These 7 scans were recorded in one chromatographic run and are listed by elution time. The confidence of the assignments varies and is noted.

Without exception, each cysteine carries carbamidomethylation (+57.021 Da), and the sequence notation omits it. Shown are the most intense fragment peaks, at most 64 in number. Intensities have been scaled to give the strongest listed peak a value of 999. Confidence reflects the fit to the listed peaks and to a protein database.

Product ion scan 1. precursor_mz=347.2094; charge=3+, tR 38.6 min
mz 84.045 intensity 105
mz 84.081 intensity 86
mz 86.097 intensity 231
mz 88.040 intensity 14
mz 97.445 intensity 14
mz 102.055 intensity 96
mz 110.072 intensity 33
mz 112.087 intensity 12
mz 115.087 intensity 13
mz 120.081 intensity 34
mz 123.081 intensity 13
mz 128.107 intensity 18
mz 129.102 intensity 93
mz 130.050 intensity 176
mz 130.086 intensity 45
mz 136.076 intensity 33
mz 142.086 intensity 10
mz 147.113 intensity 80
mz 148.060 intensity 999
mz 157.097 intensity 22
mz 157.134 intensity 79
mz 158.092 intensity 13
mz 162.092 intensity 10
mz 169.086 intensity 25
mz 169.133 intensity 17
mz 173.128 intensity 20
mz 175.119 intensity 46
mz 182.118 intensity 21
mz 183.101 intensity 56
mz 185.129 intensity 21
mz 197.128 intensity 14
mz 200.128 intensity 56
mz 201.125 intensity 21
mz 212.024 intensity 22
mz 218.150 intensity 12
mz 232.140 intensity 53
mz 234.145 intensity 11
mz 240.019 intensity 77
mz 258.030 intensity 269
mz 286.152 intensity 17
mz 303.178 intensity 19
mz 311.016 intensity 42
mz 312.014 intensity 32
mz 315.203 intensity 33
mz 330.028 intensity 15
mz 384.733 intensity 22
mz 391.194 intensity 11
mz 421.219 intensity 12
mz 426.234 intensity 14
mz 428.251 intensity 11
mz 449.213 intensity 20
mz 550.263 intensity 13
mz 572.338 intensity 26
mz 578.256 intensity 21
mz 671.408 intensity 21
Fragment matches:
imm. E-H2O: 84.045
imm. K-NH3: 84.081
imm. L/I: 86.097
imm. E: 102.055
y1-H2O: 129.102
y1-NH3: 130.086
y1: 147.113
a2: 157.134
b2: 185.129
y2-NH3: 201.125
y2: 218.150
y3: 315.203
y7++: 384.733
y4-H2O: 426.234
y8++: 428.251
y5: 572.338
y6: 671.408
Likeliest peptide: ALSPVKEPAK
Confidence: 98%
Competing matches: none close
Calculated mass: 1038.6073 Da | Precursor error: -0.9 ppm | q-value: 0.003

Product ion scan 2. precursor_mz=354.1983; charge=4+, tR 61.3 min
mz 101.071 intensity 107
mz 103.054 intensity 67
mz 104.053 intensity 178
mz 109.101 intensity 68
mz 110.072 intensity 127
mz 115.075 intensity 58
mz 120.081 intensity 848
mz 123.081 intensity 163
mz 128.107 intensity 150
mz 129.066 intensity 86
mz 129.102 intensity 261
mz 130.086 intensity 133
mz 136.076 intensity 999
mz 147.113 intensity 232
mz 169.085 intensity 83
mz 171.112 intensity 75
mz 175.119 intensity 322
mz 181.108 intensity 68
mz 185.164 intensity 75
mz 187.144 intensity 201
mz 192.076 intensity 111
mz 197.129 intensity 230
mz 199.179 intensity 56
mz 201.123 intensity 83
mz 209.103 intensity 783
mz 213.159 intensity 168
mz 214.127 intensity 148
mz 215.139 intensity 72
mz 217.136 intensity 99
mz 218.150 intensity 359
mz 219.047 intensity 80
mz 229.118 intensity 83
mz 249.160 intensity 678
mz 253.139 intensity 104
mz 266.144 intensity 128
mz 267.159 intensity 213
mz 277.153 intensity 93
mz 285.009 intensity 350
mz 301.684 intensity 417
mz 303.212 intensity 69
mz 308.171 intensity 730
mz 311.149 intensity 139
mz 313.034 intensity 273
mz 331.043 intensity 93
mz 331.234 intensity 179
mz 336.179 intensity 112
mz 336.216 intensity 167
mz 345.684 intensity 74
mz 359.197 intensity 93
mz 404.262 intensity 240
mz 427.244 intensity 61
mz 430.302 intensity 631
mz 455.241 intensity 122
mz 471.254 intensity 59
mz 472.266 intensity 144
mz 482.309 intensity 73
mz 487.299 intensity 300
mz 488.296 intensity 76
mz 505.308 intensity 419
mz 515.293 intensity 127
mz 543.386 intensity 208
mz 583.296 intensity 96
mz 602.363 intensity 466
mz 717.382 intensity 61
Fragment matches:
imm. Q: 101.071
imm. H: 110.072
imm. F: 120.081
y1: 175.119
a2: 181.108
b2: 209.103
y9++++: 277.153
y5++: 301.684
y2: 303.212
b3: 308.171
y6++: 359.197
y3: 404.262
a4: 427.244
b4: 455.241
y8-NH3++: 471.254
y4-H2O: 487.299
y4: 505.308
b5: 583.296
y5: 602.363
y6: 717.382
Likeliest peptide: AHVFQIDPTTKR selected as M+1
Confidence: 99%
Competing matches: none close
Calculated mass: 1411.7572 Da | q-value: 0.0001

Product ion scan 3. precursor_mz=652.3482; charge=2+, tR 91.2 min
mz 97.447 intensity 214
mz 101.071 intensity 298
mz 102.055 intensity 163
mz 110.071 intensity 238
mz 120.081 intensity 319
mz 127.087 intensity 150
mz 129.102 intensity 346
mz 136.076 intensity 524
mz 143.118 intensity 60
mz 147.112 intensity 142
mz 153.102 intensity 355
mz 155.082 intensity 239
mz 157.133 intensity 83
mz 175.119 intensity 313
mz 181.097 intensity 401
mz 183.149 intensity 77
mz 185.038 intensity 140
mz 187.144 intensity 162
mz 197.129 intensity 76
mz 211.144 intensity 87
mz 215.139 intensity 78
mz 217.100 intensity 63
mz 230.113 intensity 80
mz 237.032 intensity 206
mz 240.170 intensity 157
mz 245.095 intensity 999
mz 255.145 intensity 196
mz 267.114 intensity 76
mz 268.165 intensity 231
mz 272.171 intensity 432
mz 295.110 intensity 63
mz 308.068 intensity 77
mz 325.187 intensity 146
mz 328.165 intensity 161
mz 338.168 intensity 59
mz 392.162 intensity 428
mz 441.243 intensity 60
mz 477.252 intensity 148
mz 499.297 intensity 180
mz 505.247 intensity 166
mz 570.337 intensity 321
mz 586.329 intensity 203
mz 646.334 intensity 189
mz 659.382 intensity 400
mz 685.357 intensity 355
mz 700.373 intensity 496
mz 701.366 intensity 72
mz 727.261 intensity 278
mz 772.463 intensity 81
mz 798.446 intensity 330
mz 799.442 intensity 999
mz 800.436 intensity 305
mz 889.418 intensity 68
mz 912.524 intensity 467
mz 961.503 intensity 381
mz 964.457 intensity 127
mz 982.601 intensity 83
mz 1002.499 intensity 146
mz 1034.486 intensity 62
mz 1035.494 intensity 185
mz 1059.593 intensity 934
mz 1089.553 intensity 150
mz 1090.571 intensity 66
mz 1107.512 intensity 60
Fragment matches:
imm. F: 120.081
y1: 175.119
b2-CH4SO: 181.097
a2: 217.100
b2: 245.095
y2-NH3: 255.145
y2: 272.171
b3-CH4SO: 328.165
b3: 392.162
a4: 477.252
b4: 505.247
y5: 586.329
y6: 700.373
y7: 799.442
y8: 912.524
y9: 1059.593
Likeliest peptide: PM[Oxidation]FIVNTNVPR
Confidence: 35%
Competing matches: none close

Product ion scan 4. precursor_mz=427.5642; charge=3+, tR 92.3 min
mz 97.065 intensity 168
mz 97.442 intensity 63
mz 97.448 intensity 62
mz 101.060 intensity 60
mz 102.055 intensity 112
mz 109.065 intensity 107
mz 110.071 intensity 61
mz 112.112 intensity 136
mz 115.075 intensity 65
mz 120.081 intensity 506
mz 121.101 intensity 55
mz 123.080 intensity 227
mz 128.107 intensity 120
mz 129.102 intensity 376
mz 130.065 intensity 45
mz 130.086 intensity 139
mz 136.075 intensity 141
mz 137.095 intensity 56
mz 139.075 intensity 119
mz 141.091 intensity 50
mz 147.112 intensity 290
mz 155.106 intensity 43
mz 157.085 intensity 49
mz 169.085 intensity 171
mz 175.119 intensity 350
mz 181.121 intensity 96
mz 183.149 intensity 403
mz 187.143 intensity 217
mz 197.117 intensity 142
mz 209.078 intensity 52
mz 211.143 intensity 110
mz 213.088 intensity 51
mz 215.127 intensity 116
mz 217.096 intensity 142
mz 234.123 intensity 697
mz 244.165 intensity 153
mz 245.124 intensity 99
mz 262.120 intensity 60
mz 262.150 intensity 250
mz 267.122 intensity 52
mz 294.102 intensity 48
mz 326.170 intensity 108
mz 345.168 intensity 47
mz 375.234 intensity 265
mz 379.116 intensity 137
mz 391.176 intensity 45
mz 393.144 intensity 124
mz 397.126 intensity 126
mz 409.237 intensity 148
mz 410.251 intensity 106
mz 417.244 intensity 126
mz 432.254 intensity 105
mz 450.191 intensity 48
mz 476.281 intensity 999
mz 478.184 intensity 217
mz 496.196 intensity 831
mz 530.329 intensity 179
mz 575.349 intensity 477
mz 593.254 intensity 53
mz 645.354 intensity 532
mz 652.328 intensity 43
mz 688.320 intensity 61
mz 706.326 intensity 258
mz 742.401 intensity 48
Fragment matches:
imm. H: 110.071
y1: 175.119
y2-NH3: 245.124
y2: 262.150
y3: 375.234
b3-H2O: 379.116
b3: 397.126
y4: 476.281
b4-H2O: 478.184
b4: 496.196
y5: 575.349
b5: 593.254
b6-H2O: 688.320
b6: 706.326
Likeliest peptide: [Acetyl]-CHGVPLVTISR
Confidence: 80%
Competing matches: none close

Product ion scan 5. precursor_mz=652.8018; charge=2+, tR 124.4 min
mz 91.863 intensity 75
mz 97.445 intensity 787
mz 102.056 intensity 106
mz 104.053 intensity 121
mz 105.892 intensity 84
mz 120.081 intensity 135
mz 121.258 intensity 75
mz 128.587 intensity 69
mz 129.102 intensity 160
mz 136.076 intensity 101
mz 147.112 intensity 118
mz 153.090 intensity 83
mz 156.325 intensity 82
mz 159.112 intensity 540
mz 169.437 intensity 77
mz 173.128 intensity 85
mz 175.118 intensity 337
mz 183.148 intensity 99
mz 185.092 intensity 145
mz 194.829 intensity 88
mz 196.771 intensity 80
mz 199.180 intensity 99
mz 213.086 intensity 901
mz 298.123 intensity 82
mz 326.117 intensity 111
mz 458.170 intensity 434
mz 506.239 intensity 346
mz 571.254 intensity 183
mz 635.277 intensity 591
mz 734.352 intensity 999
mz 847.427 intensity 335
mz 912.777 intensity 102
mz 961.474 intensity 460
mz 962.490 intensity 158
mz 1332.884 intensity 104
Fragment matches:
imm. E: 102.056
imm. M: 104.053
y1: 175.118
a2: 185.092
b2: 213.086
b3-H2O: 326.117
b4: 458.170
y4: 506.239
b5: 571.254
y5: 635.277
y6: 734.352
y7: 847.427
y8: 961.474
Likeliest peptide: [Delta:H(2)C(2)]-EGMNIVEAMER
Confidence: 90%
Competing matches: none close
Calculated mass: 1303.5901 Da | Precursor error: -0.8 ppm | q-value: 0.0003

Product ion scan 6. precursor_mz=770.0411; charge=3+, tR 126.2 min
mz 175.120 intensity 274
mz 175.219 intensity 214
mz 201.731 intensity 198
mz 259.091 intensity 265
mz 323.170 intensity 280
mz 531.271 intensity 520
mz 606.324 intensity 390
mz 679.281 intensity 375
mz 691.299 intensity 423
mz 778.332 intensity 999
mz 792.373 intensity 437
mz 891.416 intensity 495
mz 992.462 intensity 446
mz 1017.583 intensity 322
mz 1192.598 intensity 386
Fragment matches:
y1: 175.120
int. PPQ: 323.170
y4: 531.271
b5: 679.281
y5: 691.299
y6: 778.332
b6: 792.373
y7: 891.416
y8: 992.462
y10: 1192.598
Likeliest peptide: CLQNYIPPQSLTLSCPVCR selected as M+2
Confidence: 98%
Competing matches: none close
Calculated mass: 2305.1017 Da | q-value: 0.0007

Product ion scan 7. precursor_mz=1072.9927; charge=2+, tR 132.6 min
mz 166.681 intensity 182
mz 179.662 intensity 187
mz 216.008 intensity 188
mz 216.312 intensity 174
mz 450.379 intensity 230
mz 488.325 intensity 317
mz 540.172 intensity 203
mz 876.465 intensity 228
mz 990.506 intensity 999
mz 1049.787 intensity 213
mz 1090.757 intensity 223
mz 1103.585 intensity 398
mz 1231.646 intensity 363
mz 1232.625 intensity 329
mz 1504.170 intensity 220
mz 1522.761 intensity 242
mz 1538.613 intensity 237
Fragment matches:
y4: 488.325
y7: 876.465
y8: 990.506
y9: 1103.585
y10: 1231.646
y12: 1522.761
Likeliest peptide: ETSGCSYQQINCLDSILR selected as M+1
Confidence: 90%
Competing matches: none close
Calculated mass: 2142.9674 Da | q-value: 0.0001

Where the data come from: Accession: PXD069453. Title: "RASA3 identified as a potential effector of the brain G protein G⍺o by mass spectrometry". Origin (species): Mus musculus. The sample: material: whole brain lysate immunoprecipitate; treatment: control IgG IP; extract: gel plug in-gel tryptic digest. Digested with trypsin. Acquired on Q Exactive Plus with HCD.